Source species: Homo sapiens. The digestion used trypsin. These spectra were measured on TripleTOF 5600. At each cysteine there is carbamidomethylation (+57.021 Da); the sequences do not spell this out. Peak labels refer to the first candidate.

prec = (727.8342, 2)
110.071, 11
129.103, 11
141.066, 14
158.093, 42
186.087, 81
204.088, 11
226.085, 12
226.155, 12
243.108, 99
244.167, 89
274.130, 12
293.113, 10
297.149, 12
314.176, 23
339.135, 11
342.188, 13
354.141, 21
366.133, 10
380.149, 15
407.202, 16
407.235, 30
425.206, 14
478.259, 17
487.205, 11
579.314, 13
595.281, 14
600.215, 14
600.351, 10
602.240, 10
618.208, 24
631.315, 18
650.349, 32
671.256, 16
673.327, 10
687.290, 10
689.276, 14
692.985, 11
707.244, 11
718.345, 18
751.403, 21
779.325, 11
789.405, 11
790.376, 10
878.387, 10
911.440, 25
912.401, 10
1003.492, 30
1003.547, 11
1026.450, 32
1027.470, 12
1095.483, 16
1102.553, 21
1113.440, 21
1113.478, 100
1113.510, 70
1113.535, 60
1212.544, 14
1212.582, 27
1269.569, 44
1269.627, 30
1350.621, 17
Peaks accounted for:
- y2, 244.167
- y3, 407.235
- y4, 478.259
- y5, 579.314
- y6, 650.349
- y7, 751.403
- y8, 911.440
- y9, 1026.450
- y10, 1113.478
- y11, 1212.544
- y12, 1269.569
- b2, 186.087
- b3, 243.108
- y1-H2O, 129.103
- y2-H2O, 226.155
- y10-H2O, 1095.483
- b3-NH3, 226.085
- a2, 158.093
What it could be:
  NAGVSDCTATAYPK, 0.99
Mods: only the fixed ones | Calculated monoisotopic mass: 1453.6507 Da | Mass error: +2.1 ppm | Matched intensity: 48% | Cleavages seen: 11 of 13 | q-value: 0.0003 | Protein match: Cell migration-inducing and hyaluronan-binding protein (CEMIP, Q8WUJ3) | Neutral mass: 1453.654 Da | Order not shown by the fragments: N1-A2, P13-K14